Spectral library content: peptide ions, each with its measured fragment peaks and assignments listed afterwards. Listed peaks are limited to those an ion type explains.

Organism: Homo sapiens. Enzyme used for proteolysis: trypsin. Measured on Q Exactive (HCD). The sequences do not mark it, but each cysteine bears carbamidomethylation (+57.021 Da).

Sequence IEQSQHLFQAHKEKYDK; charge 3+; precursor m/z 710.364
101.071 44 Imm-Q
102.055 10 Imm-E
110.071 46 Imm-H
129.102 75 y1-H2O
130.086 25 y1-NH3
147.113 39 y1
215.139 98 a2
216.098 10 int. QS
243.134 65 b2
258.108 12 int. EQ
262.139 17 y2
371.192 23 b3
425.203 32 y3
466.240 11 int. SQHL
553.296 19 y4
629.652 10 y15+++
629.989 16 y15+++ M+1
647.331 19 y10++
664.327 15 y5-H2O
672.669 28 y16+++
682.340 27 y5
703.874 22 y11++
723.344 24 b6
763.395 13 y12-H2O++
772.403 53 y12++
810.434 42 y6
827.921 24 y13-NH3++
836.427 24 b7
870.938 26 y14-H2O++
871.432 31 y14-NH3++
879.948 65 y14++
925.466 11 b15-H2O++
934.973 27 y15-H2O++
935.464 100 y15-NH3++
943.977 49 y15++
947.490 28 y7
983.485 11 b8
999.492 28 y16-H2O++
1008.499 57 y16++
1018.530 24 y8
1146.586 11 y9
1293.656 33 y10
How sure: 0.99

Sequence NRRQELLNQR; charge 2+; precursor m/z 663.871
112.087 2 Imm-R-NH3
157.108 3 y1-H2O
175.119 7 y1
254.124 2 b2-NH3
271.151 2 b2
427.251 2 b3
528.799 2 y8++
576.815 3 b9++
606.851 4 y9++
654.864 11 precursor-H2O++
655.356 100 precursor-NH3++
772.429 1 y6
893.492 1 b7-NH3
900.492 4 y7
1056.586 3 y8
1152.618 2 b9
How sure: 0.98

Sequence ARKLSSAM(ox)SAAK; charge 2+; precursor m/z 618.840
129.102 11 y1-H2O
130.086 4 y1-NH3
147.113 9 y1
200.139 2 y2-H2O
211.119 4 b2-NH3
218.150 9 y2
228.146 2 b2
289.187 3 y3
376.219 3 y4
431.234 1 b8++
465.744 2 b9-H2O++
469.325 1 b4
474.750 2 b9++
501.260 3 b10-H2O++
510.268 3 b10++
536.782 2 b11-H2O++
545.786 3 b11++
586.840 100 precursor-CH4SO++
609.835 5 precursor-H2O++
610.329 4 precursor-NH3++
704.360 1 y8-CH4SO
714.424 3 b7
768.352 2 y8
797.462 2 b8-CH4SO
817.443 1 y9-CH4SO
861.460 3 b8
881.441 1 y9
884.492 1 b9-CH4SO
945.532 3 y10-CH4SO
955.531 5 b10-CH4SO
991.529 3 y10-H2O
1009.535 2 y10
1019.527 6 b10
1026.569 7 b11-CH4SO
1062.573 3 a11
1090.563 6 b11
How sure: 0.99